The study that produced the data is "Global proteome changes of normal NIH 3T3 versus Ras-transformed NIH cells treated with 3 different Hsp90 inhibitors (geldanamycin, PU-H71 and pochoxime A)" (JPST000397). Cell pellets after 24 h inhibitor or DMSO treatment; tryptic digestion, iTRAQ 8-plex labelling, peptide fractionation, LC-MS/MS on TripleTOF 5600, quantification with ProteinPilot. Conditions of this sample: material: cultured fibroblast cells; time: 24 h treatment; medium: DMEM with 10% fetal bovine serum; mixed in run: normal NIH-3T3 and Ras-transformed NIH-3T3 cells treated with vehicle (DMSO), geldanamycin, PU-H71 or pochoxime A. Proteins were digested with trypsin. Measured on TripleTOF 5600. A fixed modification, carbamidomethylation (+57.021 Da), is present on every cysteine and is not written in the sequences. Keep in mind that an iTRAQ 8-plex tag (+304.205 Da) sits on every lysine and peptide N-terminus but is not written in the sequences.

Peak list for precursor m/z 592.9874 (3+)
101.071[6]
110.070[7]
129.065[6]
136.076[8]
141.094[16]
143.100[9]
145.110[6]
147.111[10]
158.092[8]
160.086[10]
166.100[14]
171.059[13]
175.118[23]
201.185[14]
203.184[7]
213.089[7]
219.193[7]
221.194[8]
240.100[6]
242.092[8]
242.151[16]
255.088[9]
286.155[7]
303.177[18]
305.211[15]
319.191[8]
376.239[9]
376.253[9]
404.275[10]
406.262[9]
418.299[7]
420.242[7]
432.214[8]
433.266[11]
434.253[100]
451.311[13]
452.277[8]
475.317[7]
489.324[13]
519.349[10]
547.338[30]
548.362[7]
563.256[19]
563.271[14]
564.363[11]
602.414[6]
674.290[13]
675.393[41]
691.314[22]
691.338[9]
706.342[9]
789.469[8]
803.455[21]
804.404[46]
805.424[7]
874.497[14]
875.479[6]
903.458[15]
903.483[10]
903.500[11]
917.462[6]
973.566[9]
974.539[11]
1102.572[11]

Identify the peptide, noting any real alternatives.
{"ELQQAVLQMEQR": "99%"}

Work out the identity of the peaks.
imm Q at 101.071 | y(1)-17 at 158.092 | y(1) at 175.118 | internal LQ at 242.151 | y(2)-17 at 286.155 | y(2) at 303.177 | tag ion at 305.211 | a(1) at 406.262 | y(3) at 432.214 | b(1) at 434.253 | a(2) at 519.349 | b(2) at 547.338 | y(4) at 563.256 | y(5)-17 at 674.290 | b(3) at 675.393 | y(5) at 691.314 | b(4) at 803.455 | y(6) at 804.404 | b(5) at 874.497 | y(7) at 903.483 | b(6) at 973.566 | y(9) at 1102.572